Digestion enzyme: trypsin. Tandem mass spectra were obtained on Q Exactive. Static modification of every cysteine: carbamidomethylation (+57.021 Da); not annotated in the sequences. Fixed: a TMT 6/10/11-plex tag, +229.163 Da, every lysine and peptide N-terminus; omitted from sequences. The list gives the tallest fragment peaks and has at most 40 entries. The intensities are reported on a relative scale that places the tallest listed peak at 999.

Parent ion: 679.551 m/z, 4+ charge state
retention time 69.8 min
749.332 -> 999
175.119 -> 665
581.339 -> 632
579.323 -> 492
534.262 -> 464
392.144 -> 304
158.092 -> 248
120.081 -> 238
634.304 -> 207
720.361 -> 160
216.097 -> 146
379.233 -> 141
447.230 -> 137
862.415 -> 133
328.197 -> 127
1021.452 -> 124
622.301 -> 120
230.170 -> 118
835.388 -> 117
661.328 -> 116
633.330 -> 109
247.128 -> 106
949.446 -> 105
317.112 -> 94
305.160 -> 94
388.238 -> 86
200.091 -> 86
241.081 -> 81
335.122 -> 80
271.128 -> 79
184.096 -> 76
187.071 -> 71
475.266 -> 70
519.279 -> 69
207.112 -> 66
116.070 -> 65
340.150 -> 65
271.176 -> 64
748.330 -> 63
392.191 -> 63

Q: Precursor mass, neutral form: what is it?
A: By the relation M = (m/z − 1.00728) × 4, M is 2714.175 Da.

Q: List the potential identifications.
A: {"GTMDDISQEEGSSQGEDSVSGSQR": 0.99}

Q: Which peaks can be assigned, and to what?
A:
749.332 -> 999 b5
175.119 -> 665 y1
581.339 -> 632 unassigned
579.323 -> 492 unassigned
534.262 -> 464 y5
392.144 -> 304 unassigned
158.092 -> 248 y1-NH3
120.081 -> 238 unassigned
634.304 -> 207 b4
720.361 -> 160 y7
216.097 -> 146 int(SQ)
379.233 -> 141 unassigned
447.230 -> 137 y4
862.415 -> 133 b6
328.197 -> 127 unassigned
1021.452 -> 124 y10
622.301 -> 120 unassigned
230.170 -> 118 intact tag
835.388 -> 117 y8
661.328 -> 116 unassigned
633.330 -> 109 y6
247.128 -> 106 unassigned
949.446 -> 105 b7
317.112 -> 94 unassigned
305.160 -> 94 unassigned
388.238 -> 86 b2
200.091 -> 86 unassigned
241.081 -> 81 unassigned
335.122 -> 80 unassigned
271.128 -> 79 unassigned
184.096 -> 76 unassigned
187.071 -> 71 int(EG)
475.266 -> 70 unassigned
519.279 -> 69 b3
207.112 -> 66 unassigned
116.070 -> 65 unassigned
340.150 -> 65 unassigned
271.176 -> 64 unassigned
748.330 -> 63 unassigned
392.191 -> 63 unassigned

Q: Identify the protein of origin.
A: Structural maintenance of chromosomes protein 1A (SMC1A, Q14683), residues 945 to 968.

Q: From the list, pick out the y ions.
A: y1, y4, y5, y6, y7, y8 and y10.